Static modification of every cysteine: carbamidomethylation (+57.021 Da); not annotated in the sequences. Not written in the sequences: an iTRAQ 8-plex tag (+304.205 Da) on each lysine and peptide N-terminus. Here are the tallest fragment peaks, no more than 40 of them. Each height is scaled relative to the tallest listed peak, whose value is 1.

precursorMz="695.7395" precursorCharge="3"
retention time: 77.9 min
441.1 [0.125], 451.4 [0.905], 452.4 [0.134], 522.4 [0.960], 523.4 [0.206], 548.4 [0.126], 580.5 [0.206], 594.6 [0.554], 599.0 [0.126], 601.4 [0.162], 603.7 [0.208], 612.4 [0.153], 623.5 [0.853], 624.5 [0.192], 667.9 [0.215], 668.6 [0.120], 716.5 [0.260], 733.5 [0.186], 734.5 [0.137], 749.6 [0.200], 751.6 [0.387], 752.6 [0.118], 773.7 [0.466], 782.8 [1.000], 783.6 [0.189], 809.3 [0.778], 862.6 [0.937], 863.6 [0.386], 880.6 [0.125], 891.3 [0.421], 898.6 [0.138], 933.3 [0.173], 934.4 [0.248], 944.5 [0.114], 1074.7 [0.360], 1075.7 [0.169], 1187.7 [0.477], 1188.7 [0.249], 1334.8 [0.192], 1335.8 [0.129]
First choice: LTTELPDLFQTAK
Assignment confidence: secure
Modified residues: only the fixed ones | Elemental formula: C81[13C]14H157N21[15N]2O28 | Monoisotopic mass: 2084.1979 Da | Precursor error: -0.6 ppm
Identified fragments: y1 (451.4), y1 isotope (452.4), y2 (522.4), y2 isotope (523.4), b8++ (594.6), y8++ (612.4), y3 (623.5), y3 isotope (624.5), b9++ (667.9), y10++ or y4-H2O (733.5), b4 (749.6), y4 (751.6), y4 isotope (752.6), b11-H2O++ (773.7), b11++ (782.8), b12-H2O++ (809.3), b5 (862.6), b5 isotope (863.6), y5-H2O (880.6), y5 (898.6), b7 (1074.7), b7 isotope (1075.7), b8 (1187.7), b8 isotope (1188.7), b9 (1334.8), b9 isotope (1335.8)

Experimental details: Organism of origin: Rattus rattus. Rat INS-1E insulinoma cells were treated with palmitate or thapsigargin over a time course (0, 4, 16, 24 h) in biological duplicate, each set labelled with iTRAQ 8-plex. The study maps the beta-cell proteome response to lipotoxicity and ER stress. Sample details: material: INS-1E insulinoma cells; strain: INS-1E. The protease used was trypsin. MS instrument: LTQ Orbitrap Velos | fragmentation: CID. Fragments were measured at unit resolution, so match them within 0.5 m/z.